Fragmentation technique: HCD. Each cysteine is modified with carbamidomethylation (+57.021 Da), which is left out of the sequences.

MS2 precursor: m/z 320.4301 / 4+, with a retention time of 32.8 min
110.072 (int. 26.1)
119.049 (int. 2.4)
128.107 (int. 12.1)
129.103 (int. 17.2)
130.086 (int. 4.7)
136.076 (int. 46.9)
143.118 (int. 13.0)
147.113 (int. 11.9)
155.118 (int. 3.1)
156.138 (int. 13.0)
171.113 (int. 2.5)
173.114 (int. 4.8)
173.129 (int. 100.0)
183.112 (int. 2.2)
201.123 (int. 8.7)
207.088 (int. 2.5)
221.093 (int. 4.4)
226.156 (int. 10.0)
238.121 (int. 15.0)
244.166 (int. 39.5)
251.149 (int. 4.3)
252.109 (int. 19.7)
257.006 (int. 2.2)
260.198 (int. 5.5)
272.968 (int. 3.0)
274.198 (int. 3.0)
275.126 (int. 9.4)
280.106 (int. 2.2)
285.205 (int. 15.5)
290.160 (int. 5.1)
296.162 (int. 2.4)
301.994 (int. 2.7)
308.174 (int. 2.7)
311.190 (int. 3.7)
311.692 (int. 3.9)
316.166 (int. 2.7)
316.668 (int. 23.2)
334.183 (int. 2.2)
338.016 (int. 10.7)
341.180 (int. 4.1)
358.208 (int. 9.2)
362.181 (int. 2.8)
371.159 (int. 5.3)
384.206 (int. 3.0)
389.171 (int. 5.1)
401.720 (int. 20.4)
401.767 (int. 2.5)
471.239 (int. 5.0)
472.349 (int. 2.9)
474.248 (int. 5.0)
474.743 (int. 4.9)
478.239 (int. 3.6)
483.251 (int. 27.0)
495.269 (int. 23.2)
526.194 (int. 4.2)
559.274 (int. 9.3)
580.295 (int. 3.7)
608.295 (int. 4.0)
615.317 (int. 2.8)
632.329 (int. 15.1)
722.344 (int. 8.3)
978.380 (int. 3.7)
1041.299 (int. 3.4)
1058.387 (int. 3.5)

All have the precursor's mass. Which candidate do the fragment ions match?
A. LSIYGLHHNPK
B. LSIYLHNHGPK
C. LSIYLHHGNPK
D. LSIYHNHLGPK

Which one? A, LSIYGLHHNPK.

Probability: 99%
Fragment matches: 147.11 y1 +K; 244.17 y2 +P; 358.21 y3 +N; 495.27 y4 +H; 632.33 y5 +H; 316.67 y5^2; 401.72 y7^2 +GL; 483.25 y8^2 +Y; 201.12 b2 +LS; 129.10 y1-18; 130.09 y1-17; 226.16 y2-18; 341.18 y3-17; 478.24 y4-17; 474.74 y8-17^2; 183.11 b2-18; 173.13 a2; 143.12 internal-GL-28; 171.11 internal-GL; 221.09 internal-YG; 251.15 internal-LH; 252.11 internal-HN; 275.13 internal-HH; 308.17 internal-GLH; 389.17 internal-HHN; 471.24 internal-YGLH; 110.07 immonium H; 136.08 immonium Y